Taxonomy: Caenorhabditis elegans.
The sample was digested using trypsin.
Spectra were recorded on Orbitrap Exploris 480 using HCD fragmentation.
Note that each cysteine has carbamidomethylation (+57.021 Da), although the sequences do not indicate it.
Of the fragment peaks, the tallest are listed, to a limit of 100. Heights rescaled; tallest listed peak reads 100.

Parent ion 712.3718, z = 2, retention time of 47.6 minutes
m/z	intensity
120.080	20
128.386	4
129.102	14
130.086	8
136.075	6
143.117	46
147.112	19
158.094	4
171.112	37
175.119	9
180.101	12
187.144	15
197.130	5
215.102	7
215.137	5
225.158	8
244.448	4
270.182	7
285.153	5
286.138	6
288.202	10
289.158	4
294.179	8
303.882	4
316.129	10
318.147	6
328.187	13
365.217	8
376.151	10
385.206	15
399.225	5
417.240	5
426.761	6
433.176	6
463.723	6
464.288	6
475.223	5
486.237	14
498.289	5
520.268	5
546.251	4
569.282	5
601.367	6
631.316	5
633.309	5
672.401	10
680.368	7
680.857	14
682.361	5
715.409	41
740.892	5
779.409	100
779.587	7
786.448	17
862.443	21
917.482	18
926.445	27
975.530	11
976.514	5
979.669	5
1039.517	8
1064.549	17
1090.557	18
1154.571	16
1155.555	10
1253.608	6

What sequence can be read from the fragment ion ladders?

The precursor is at m/z 712.3718, its charge is 2+, and its neutral mass is 1422.729 Da.

Reading from the C-terminal end, the y series starts at water plus a proton (19.018):
y1 147.112: +128.094 = K
y2 294.179: +147.067 = F
y3 365.217: +71.038 = A
y4 464.288: +99.071 = V
y6 682.361: +218.073 = a gap that could be A + M(+15.99), or M + S
y7 779.409: +97.048 = P
y8 926.445: +147.036 = M(+15.99)
y9 1039.517: +113.072 = L/I
y11 1253.608: +214.091 = a gap that could be D + V
The last y ion falls 170.13 short of MH+, which corresponds to a gap that this step does not resolve

b ions: N-terminus first, starting mass one proton (1.007):
b2 171.112: +170.105 = a gap that could be A + V, or G + L/I
b3 270.182: +99.070 = V
b4 385.206: +115.024 = D
b5 498.289: +113.083 = L/I

These singly charged ions give only part of the sequence: [170.105]VDLM(ox)P[218.073]VAFK. Leu and Ile weigh the same, so both are written L.

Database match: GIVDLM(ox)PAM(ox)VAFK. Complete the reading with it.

170.105 Da is GI, whose residues add up to 170.106.
218.073 Da is AM(ox), whose residues add up to 218.073.
Total: 1422.725 Da calculated, 1422.729 Da from the precursor.

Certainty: 99%
Fragment matches: 120.08 is Imm-F; 129.10 is y1-H2O; 130.09 is y1-NH3; 143.12 is a2; 147.11 is y1; 171.11 is b2; 215.10 is VD internal; 270.18 is b3; 294.18 is y2; 316.13 is M(ox)PA internal; 318.15 is AM(ox)V internal; 328.19 is IVD internal; 365.22 is y3; 376.15 is DLM(ox) internal; 385.21 is b4; 463.72 is y8 2+; 464.29 is y4; 475.22 is VDLM(ox) internal; 486.24 is PAM(ox)VA internal; 498.29 is b5; 520.27 is y9 2+; 680.37 is precursor-CH4SO 2+; 682.36 is y6; 715.41 is y7-CH4SO; 779.41 is y7; 862.44 is y8-CH4SO; 926.45 is y8; 975.53 is y9-CH4SO; 1039.52 is y9; 1090.56 is y10-CH4SO; 1154.57 is y10; 1253.61 is y11